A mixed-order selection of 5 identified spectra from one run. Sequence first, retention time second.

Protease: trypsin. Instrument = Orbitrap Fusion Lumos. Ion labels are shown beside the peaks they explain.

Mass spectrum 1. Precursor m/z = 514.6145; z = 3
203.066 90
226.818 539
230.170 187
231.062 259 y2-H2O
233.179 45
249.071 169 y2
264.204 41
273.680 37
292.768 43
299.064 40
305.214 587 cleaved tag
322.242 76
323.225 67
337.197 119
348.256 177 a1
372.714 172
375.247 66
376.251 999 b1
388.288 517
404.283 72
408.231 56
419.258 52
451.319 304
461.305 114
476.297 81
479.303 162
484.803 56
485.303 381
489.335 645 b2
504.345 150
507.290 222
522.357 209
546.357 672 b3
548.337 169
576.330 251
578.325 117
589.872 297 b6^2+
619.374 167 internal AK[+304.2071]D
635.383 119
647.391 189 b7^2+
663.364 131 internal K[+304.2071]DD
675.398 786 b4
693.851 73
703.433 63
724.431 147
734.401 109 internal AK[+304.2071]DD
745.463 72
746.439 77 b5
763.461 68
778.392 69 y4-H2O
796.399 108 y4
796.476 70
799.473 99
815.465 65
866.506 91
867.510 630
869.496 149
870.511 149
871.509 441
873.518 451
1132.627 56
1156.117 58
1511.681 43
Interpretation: [+304.2071]-AIGEAK[+304.2071]DDD
ID confidence: 0.99
tR = 44.9 min

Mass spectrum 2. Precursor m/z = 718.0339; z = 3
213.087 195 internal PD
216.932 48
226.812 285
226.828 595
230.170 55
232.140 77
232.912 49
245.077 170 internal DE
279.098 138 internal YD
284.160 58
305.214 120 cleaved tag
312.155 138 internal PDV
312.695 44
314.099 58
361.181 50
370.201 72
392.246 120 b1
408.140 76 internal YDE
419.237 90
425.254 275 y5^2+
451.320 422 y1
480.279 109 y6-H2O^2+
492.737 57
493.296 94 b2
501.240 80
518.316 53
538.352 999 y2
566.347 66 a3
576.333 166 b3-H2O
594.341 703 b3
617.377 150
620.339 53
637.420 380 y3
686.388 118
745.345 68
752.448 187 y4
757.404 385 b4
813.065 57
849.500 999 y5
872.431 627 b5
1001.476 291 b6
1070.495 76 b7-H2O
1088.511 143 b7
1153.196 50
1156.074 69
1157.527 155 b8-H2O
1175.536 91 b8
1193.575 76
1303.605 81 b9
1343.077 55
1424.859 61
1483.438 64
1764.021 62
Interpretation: [+304.2071]-STTYDESSQPDVSK[+304.2071]
ID confidence: 0.99
tR = 44.8 min

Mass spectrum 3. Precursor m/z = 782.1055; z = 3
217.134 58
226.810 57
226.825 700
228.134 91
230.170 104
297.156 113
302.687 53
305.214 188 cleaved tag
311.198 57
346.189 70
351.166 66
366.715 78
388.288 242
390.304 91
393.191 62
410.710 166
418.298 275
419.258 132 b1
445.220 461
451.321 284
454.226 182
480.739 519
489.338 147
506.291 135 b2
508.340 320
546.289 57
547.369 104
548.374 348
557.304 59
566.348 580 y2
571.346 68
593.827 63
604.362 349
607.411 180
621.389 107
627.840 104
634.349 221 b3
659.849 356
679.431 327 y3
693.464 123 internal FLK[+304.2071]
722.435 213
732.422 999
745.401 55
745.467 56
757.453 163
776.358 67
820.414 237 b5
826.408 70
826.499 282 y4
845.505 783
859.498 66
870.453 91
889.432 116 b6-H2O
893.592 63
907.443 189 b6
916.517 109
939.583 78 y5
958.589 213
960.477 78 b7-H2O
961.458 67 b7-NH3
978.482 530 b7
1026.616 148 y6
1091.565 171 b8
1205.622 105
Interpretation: [+304.2071]-NSQGESALNLSLFLK[+304.2071]D
ID confidence: 0.99
tR = 87.2 min

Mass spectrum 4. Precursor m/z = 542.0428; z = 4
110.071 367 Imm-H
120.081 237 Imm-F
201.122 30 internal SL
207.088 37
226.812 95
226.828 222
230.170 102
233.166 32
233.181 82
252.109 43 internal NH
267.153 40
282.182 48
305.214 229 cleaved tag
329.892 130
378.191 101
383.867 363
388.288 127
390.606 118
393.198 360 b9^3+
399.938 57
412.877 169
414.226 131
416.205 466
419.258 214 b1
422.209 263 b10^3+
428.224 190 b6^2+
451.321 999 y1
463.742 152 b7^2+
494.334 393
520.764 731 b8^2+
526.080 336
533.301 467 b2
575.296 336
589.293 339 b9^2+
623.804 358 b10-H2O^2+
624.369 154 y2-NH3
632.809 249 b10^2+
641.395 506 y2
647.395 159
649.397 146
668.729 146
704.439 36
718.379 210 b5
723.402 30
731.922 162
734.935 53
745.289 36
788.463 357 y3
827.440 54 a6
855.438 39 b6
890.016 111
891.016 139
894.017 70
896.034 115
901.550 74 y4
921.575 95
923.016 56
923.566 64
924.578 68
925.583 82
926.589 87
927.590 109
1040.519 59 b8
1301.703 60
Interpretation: [+304.2071]-NNAGGHANHSLFW[+3.9949]K[+304.2071]
ID confidence: 0.90
tR = 54.0 min

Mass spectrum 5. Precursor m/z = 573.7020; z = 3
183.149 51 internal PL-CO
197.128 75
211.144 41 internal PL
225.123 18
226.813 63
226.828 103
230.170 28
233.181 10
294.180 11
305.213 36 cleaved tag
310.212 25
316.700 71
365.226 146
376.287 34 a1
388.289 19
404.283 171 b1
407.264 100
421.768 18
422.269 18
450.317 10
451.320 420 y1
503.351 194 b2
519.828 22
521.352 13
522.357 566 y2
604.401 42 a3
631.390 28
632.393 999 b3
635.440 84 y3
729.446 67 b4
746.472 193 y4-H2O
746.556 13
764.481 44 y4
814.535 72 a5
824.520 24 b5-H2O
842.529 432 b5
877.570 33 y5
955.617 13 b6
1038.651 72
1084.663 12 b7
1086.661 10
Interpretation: [+304.2071]-VVEPLIT[+27.9949]LAK[+304.2071]
ID confidence: 0.90
tR = 86.4 min